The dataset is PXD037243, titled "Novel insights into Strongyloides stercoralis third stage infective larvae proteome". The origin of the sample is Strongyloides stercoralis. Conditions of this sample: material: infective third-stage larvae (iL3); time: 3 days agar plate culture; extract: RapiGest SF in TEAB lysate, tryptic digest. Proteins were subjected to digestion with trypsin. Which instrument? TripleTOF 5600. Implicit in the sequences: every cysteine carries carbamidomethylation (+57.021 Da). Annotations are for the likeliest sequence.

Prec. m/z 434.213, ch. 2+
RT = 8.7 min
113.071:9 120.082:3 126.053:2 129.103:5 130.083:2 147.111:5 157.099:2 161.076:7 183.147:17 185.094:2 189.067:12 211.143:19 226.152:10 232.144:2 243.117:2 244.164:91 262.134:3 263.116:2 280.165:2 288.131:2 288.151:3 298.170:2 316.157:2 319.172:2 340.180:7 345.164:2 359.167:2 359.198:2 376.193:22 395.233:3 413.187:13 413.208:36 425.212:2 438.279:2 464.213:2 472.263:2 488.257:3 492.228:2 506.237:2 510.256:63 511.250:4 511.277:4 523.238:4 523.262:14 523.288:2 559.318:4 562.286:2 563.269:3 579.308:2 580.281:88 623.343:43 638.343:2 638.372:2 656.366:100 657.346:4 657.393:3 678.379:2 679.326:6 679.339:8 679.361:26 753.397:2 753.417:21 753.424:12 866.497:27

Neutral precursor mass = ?
The m/z less the proton mass (1.00728), all multiplied by 2, is 866.411 Da.

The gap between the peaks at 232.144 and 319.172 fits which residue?
The distance between the peaks is 87.028, which fits the residue mass of serine (S), 87.032.

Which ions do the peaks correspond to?
| m/z | ion |
|---|---|
| 120.082 | Imm-F |
| 161.076 | a2 |
| 189.067 | b2 |
| 232.144 | y2 |
| 262.134 | y5^2 |
| 319.172 | y3 |
| 340.180 | y7^2 |
| 345.164 | b4 |
| 359.167 | y4-17 |
| 376.193 | y4 |
| 425.212 | parent-18^2 |
| 492.228 | b5 |
| 506.237 | y5-17 |
| 523.262 | y5 |
| 580.281 | y6 |
| 679.361 | y7 |

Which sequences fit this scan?
1. GMVGFGSGR (confidence 99%)

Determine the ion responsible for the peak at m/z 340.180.
That's y7^2 at m/z 340.180, in other words the last 7 residues (VGFGSGR), charge 2+.

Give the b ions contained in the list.
b2, b4 and b5.

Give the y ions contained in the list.
y2, y3, y4, y5, y6 and y7.

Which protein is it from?
Calponin homolog OV9M (A0AAF5D6H5), residues 293 to 301; it is shared, with other genes numbering 1.